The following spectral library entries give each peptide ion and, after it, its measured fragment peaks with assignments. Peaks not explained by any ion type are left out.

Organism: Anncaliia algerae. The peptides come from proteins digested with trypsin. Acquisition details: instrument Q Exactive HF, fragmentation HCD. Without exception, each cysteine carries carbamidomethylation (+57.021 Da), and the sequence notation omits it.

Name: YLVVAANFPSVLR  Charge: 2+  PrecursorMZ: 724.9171
-----
277.154 (rel. 100) = b2
249.159 (rel. 75) = a2
974.539 (rel. 58) = y9
136.076 (rel. 54) = imm. Y
903.500 (rel. 47) = y8
571.354 (rel. 42) = y5
120.081 (rel. 36) = imm. F
376.224 (rel. 36) = b3
1073.607 (rel. 36) = y10
832.470 (rel. 26) = y7
175.119 (rel. 24) = y1
718.424 (rel. 19) = y6
171.149 (rel. 14) = internal VV-28
1172.684 (rel. 11) = y11
199.143 (rel. 8) = internal VV
-----
Estimated probability: 99%

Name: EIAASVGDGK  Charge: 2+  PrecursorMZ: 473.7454
-----
215.138 (rel. 100) = a2
562.281 (rel. 56) = y6
204.134 (rel. 55) = y2
376.182 (rel. 52) = y4
129.102 (rel. 43) = y1-18
296.160 (rel. 38) = b3-18
147.113 (rel. 27) = y1
704.346 (rel. 23) = y8
633.324 (rel. 22) = y7
-----
Estimated probability: 99%

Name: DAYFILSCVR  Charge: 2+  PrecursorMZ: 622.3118
-----
136.076 (rel. 100) = imm. Y
120.081 (rel. 41) = imm. F
634.336 (rel. 29) = y5
747.418 (rel. 26) = y6
350.133 (rel. 23) = b3
894.486 (rel. 20) = y7
175.120 (rel. 17) = y1
521.248 (rel. 15) = y4
283.144 (rel. 9) = internal YF-28
201.124 (rel. 8) = internal LS
159.077 (rel. 7) = a2
311.137 (rel. 6) = internal YF
183.112 (rel. 6) = internal LS-18
261.160 (rel. 6) = internal FI
173.129 (rel. 6) = internal LS-28
187.072 (rel. 5) = b2
233.165 (rel. 5) = internal FI-28
133.043 (rel. 4) = imm. C(cam)
-----
Estimated probability: 99%